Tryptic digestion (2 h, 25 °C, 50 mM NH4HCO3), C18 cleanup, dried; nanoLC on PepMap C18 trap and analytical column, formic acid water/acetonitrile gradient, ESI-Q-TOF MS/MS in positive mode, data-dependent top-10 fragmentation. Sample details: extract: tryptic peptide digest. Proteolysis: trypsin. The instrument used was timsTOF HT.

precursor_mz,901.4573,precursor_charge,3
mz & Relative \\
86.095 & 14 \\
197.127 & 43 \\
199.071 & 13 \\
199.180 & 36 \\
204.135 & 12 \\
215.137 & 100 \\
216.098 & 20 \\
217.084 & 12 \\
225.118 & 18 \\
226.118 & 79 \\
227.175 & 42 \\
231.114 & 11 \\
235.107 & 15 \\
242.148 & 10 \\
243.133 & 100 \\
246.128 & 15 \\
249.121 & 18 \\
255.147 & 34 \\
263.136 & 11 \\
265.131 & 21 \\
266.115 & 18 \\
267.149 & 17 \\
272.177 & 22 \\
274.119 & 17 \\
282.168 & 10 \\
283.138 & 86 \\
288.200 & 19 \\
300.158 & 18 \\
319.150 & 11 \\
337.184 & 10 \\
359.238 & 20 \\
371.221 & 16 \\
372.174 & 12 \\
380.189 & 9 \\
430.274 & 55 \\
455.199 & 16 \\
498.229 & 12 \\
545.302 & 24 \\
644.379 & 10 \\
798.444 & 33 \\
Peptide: GPQPYGHPLAESWLELEGPVDAALR
Reliability: 0.90
Formula: C123H184N32O37
Precursor error: +0.0 ppm
Bond coverage: 9 of 24
Species: Anser cygnoides
Precursor neutral mass: 2701.350 Da
Order taken from the database: G1-Q3, Y5-E17, L24-R25
Fragment matches: 86.095 -> immonium L/I | 255.147 -> a3 | 265.131 -> b3-H2O | 266.115 -> b3-NH3 | 283.138 -> b3 | 288.200 -> y2 | 359.238 -> y3 | 371.221 -> y7 2+ | 372.174 -> int ELE | 380.189 -> b4 | 430.274 -> y4 | 455.199 -> int PYGH | 545.302 -> y5 | 644.379 -> y6 | 798.444 -> y8